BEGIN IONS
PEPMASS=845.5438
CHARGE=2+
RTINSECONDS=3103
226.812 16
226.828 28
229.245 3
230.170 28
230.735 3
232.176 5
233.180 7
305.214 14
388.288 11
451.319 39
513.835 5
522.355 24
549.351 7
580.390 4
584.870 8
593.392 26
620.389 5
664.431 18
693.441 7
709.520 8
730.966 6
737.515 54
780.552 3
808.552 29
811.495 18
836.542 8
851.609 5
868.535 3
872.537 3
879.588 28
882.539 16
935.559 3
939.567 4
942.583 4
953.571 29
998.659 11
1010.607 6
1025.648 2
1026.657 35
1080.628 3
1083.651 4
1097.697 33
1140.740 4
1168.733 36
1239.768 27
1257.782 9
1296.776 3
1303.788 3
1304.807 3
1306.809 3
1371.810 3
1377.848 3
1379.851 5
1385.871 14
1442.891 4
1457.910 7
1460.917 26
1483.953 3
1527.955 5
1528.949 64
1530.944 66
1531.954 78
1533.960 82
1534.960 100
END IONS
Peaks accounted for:
ion	m/z
intact tag	305.214
y1	451.319
b4 2+	513.835
y2	522.355
b5 2+	549.351
b6 2+	584.870
y3	593.392
b7 2+	620.389
y4	664.431
a1	709.520
b1	737.515
a2	780.552
b2	808.552
y5	811.495
precursor-H2O 2+	836.542
b3	879.588
y6	882.539
y7	953.571
a4	998.659
b4	1026.657
b5	1097.697
a6	1140.740
b6	1168.733
b7	1239.768
Proposed sequence: (+304.21)-K(+304.21)AAFAAAK(+304.21)
Posterior probability: 0.99
Modified residues: a TMTpro tag on the N-terminus, a TMTpro tag on K1 and a TMTpro tag on K8
Error: -1.7 ppm
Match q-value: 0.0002
Protein: Small ribosomal subunit protein bS6 (rpsF, Q6MRP3)
Protein positions: 134-141
Species: Bdellovibrio bacteriovorus
Order not shown by the fragments: none

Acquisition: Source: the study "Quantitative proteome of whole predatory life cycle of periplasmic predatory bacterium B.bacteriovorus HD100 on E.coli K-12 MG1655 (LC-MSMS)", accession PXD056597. The sample is from Bdellovibrio bacteriovorus HD100. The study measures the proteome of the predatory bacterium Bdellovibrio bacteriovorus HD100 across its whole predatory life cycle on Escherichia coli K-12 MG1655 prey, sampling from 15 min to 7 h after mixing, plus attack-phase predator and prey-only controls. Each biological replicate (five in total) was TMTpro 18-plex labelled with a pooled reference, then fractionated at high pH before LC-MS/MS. Enzyme used for proteolysis: trypsin. Data were collected on Orbitrap Fusion Lumos.